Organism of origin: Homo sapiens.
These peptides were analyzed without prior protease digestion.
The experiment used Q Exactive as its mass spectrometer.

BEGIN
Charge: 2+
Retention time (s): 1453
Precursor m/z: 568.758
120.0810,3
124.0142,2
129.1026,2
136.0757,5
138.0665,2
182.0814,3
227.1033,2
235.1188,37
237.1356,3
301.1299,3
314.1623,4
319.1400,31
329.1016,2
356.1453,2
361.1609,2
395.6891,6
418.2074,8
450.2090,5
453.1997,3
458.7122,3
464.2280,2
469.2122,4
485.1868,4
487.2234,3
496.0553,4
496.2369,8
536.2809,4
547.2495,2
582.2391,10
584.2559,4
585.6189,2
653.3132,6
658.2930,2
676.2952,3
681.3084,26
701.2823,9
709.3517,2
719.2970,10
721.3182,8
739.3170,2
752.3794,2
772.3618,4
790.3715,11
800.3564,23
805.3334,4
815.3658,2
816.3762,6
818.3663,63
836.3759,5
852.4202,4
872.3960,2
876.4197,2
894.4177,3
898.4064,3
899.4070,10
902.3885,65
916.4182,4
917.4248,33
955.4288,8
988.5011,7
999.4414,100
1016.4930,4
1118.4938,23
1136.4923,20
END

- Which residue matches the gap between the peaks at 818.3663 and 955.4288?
  The observed gap, 137.0625, agrees with the residue mass of histidine (H), 137.0589.

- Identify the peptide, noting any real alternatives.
  HPPEEEVHY
Certainty: confident, 99%

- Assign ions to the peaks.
  999.4414	y8
902.3885	y7
818.3663	b7
235.1188	b2
319.1400	y2
681.3084	internal-PPEEEV
800.3564	b7-H2O
1136.4923	precursor
790.3715	a7
582.2391	internal-PPEEE
719.2970	b6
701.2823	b6-H2O
955.4288	b8
418.2074	y3
721.3182	internal-PEEEVH
136.0757	imm Y
469.2122	b8-H2O++
584.2559	internal-PEEEV
805.3334	y6
485.1868	internal-PEEE
314.1623	b3-H2O
301.1299	y2-H2O
453.1997	internal-PPEE
676.2952	y5
237.1356	internal-VH
182.0814	y1
356.1453	internal-PEE
227.1033	internal-PE
547.2495	y4

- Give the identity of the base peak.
  The peak at m/z 999.4414 is y8: the last 8 residues (PPEEEVHY), charge 1+.